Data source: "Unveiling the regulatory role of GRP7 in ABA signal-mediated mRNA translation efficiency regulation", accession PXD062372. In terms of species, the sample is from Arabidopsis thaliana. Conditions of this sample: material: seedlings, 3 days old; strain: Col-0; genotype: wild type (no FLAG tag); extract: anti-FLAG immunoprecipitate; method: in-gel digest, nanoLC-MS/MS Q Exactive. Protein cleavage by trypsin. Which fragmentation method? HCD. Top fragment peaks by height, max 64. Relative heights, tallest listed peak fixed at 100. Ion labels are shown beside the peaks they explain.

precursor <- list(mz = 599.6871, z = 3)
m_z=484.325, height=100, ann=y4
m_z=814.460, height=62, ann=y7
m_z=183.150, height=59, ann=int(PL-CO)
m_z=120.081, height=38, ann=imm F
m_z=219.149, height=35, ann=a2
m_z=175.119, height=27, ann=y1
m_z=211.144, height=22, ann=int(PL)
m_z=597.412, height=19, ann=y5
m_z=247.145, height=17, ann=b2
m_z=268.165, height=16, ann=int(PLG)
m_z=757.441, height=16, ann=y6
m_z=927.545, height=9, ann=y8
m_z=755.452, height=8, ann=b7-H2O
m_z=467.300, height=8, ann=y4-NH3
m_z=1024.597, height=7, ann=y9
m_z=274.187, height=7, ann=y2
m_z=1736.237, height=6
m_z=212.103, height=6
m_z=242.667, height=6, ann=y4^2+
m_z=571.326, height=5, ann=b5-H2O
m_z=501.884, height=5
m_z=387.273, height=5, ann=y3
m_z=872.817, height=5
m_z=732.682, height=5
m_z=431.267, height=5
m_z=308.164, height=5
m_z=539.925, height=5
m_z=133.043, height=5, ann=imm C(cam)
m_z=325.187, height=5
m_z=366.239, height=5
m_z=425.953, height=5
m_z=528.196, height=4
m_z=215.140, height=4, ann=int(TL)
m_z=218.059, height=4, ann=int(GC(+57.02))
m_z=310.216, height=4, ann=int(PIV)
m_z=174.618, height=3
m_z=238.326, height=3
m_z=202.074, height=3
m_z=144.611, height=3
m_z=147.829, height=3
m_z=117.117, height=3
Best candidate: FVIQTLAPLGC(+57.02)LPIVR (confident)
Mods: carbamidomethylation on C11
Molecular formula: C84H141N21O20S
Error: +0.7 ppm
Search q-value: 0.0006
Precursor neutral mass: 1796.039 Da